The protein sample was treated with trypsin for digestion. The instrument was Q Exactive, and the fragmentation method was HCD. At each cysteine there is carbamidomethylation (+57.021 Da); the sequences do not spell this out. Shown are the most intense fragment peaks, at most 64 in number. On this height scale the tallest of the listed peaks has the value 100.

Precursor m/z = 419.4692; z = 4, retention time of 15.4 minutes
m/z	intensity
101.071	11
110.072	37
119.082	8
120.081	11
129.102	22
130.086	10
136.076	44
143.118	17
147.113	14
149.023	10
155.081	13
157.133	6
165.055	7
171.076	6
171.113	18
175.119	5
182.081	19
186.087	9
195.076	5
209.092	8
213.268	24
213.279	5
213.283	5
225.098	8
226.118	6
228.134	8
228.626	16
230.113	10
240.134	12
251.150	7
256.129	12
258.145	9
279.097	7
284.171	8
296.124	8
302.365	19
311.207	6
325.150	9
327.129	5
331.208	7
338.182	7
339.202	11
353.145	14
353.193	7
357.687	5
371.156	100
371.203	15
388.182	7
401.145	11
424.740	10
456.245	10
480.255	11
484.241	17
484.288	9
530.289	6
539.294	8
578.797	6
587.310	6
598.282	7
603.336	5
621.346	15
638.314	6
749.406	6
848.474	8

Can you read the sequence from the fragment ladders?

The neutral mass is 1673.848 Da for the 4+ precursor at m/z 419.4692.

The y ions, taken from the C-terminus, build up from water plus a proton (19.018):
y1 147.113: +128.095 = K
y2 284.171: +137.058 = H
y3 371.203: +87.032 = S
y4 484.288: +113.085 = L/I
y5 621.346: +137.058 = H
y6 749.406: +128.060 = Q
y7 848.474: +99.068 = V
MH+ minus the last y ion: 826.38 = a gap that this step does not resolve

b series (read from the N-terminus; start 1.007, a proton):
b2 155.081: +154.074 = a gap (could be G + P, in either order)
b3 256.129: +101.048 = T
b4 371.156: +115.027 = D
b5 484.241: +113.085 = L/I
b6 598.282: +114.041 = N

Joining the ladders at b 598.282 and y 848.474: 229.11 = a gap (could be Q + T, in either order)

Result: <154.074>TDLN<229.11>VQHLSHK, incomplete where a mass is shown. L stands for leucine or isoleucine, which have the same mass.

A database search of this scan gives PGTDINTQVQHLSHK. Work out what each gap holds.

154.074 = PG (calculated 154.074)
229.11 = TQ (calculated 229.106)
The whole peptide comes to 1673.849 Da, against 1673.848 measured.

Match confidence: 99%
Labelled peaks: b4 = 371.16, immonium H = 110.07, y1-H2O = 129.10, b5 = 484.24, y3 = 371.20, y5 = 621.35, b4-H2O = 353.15, y1 = 147.11, b2 = 155.08, b3 = 256.13, immonium Q = 101.07, y8-NH3^2+ = 480.26, y7^2+ = 424.74, y1-NH3 = 130.09, a5 = 456.25, int(TQ) = 230.11, y4 = 484.29, y9^2+ = 539.29, a3 = 228.13, y2 = 284.17, y7 = 848.47, int(SH) = 225.10, b6 = 598.28, int(HL) = 251.15, int(HLS) = 338.18, y3-H2O = 353.19, y6 = 749.41, y10-H2O^2+ = 587.31, y9-H2O^2+ = 530.29, y5-H2O = 603.34